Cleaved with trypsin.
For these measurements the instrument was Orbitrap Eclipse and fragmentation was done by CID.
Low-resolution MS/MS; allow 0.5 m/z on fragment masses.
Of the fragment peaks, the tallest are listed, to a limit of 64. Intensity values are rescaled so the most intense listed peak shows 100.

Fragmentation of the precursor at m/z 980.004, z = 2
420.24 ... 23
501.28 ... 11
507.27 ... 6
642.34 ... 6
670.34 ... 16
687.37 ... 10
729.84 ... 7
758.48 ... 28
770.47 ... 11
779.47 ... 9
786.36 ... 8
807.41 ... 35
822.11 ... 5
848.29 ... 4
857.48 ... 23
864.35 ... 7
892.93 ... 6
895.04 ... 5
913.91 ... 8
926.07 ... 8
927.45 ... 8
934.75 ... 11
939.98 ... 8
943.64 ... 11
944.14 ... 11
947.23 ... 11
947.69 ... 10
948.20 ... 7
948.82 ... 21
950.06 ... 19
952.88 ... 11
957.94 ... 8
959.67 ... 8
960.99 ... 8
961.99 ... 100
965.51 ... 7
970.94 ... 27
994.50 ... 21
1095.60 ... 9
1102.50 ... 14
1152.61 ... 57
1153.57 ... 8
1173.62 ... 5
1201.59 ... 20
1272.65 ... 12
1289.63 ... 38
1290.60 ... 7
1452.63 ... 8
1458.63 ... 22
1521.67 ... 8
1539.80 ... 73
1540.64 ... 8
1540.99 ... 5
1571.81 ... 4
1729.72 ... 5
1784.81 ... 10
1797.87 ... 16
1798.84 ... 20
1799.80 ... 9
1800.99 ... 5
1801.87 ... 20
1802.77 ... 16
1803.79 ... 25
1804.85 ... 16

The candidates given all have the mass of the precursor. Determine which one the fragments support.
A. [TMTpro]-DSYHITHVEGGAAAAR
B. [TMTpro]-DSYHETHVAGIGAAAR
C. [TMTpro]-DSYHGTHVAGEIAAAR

C: [TMTpro]-DSYHGTHVAGEIAAAR.

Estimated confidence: 0.99
Assignments:
501.28 y5
687.37 y7
758.48 y8
857.48 y9
994.50 y10
1095.60 y11
1152.61 y12
1289.63 y13
1452.63 y14
1539.80 y15
770.47 y15²⁺
420.24 b1
507.27 b2
670.34 b3
807.41 b4
864.35 b5
965.51 b6
1102.50 b7
1201.59 b8
1272.65 b9
1458.63 b11
729.84 b11²⁺
1571.81 b12
786.36 b12²⁺
822.11 b13²⁺
1784.81 b15
892.93 b15²⁺
1521.67 y15-H2O
642.34 a3
779.47 a4
1173.62 a8
970.94 prec-H2O²⁺
1153.57 y12+i
1290.60 y13+i
1540.64 y15+i